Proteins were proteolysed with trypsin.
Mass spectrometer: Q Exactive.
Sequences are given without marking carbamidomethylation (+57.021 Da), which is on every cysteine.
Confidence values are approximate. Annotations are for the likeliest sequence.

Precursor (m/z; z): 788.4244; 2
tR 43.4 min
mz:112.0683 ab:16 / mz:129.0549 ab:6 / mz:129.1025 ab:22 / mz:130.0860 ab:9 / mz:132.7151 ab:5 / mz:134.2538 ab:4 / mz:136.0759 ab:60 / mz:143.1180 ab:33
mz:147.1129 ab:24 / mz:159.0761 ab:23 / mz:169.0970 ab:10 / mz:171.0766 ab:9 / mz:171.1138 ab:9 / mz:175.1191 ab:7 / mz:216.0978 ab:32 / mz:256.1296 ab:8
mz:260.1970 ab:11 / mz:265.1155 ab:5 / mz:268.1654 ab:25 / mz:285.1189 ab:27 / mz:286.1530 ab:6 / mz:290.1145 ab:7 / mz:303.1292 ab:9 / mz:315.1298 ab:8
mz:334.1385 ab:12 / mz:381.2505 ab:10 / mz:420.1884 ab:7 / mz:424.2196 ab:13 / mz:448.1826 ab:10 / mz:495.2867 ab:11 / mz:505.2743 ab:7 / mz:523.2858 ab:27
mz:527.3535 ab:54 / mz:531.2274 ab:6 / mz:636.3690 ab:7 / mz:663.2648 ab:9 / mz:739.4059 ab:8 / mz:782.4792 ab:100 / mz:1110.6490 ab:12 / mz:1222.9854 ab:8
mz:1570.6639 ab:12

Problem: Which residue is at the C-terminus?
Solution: Lysine, i.e. K.

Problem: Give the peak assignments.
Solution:
147.1129 y1 +K
260.1970 y2 +I
527.3535 y5 +PAV
782.4792 y8 +PGT
1110.6490 y12
159.0761 b2 +TG
216.0978 b3 +G
303.1292 b4 +S
129.1025 y1-H2O
130.0860 y1-NH3
285.1189 b4-H2O
448.1826 b5-H2O
143.1180 GL-CO internal
169.0970 PA internal
171.1138 GL internal
256.1296 PGT internal
265.1155 YT internal
268.1654 GLP internal
381.2505 PAVI internal
424.2196 PGTPA internal
523.2858 PGTPAV internal
136.0759 Y immonium

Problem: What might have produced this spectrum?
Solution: TGGSYTGGLPGTPAVIK 99%

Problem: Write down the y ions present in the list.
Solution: y1, y2, y5, y8 and y12.

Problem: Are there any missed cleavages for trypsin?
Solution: Zero.

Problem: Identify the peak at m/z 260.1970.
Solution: At m/z 260.1970: y2, corresponding to the last 2 residues (IK), charge 1+.

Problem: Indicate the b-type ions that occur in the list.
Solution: b2, b3 and b4.